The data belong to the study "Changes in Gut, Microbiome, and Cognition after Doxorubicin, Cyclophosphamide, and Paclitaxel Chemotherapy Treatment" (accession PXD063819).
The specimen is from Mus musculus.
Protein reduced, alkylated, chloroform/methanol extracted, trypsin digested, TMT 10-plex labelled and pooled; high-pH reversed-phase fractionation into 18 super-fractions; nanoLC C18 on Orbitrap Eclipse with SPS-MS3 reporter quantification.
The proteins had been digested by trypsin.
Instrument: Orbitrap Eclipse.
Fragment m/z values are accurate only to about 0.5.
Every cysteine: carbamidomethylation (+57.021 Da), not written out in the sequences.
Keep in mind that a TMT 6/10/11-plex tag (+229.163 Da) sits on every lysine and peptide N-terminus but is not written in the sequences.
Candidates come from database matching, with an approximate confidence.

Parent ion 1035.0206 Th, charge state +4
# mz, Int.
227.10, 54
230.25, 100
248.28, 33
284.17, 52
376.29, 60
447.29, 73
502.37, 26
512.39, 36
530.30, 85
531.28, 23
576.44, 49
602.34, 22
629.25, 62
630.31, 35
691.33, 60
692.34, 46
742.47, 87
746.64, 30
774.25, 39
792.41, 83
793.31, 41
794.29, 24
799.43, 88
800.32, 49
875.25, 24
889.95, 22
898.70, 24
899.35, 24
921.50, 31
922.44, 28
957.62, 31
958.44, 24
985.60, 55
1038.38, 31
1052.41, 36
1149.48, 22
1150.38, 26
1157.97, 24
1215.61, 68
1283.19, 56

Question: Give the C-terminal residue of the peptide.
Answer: Lysine, K.

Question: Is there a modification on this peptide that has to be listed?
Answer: Modifications to report: none.

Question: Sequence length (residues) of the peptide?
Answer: It contains 32 residues.

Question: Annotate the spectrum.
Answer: 376.29 y1; 447.29 y2; 576.44 y3; 691.33 y4; 792.41 y5; 921.50 y6; 530.30 b3; 629.25 b4; 742.47 b5; 799.43 b6; 985.60 b7; 898.70 b13++; 1052.41 b16++; 1157.97 b18++; 1215.61 b19++; 502.37 a3; 531.28 b3 13C; 793.31 y5 13C; 800.32 b6 13C

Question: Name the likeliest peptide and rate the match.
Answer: NGEVLGWPENQWRPPLPDNYPEGIDLETDEAK
Reliability: 0.99
Alternative assignments: -